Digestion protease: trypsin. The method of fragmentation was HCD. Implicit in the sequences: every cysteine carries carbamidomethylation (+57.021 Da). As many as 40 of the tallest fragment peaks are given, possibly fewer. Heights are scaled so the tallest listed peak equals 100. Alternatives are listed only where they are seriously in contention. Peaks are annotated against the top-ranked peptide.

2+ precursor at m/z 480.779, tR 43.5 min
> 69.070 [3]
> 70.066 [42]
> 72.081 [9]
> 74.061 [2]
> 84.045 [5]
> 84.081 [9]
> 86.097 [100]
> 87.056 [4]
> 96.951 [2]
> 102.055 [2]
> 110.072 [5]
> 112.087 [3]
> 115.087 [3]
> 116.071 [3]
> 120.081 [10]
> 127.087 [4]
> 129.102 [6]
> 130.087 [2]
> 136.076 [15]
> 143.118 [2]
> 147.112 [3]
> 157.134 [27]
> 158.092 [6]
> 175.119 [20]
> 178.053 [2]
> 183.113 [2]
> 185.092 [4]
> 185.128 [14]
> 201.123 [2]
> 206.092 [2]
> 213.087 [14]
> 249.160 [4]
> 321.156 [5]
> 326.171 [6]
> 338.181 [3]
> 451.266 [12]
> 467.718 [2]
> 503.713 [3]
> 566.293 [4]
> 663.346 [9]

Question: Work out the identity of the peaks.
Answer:
175.119: y1
338.181: y2
451.266: y3
566.293: y4
663.346: y5
185.128: b2
158.092: y1-17
321.156: y2-17
157.134: a2
185.092: int. PD-28
213.087: int. PD
326.171: int. IPD
70.066: P immonium
86.097: L/I immonium
112.087: R-17 immonium
136.076: Y immonium

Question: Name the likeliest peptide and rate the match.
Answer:
  ALIPDLYR (99%)

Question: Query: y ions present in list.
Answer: y1, y2, y3, y4 and y5.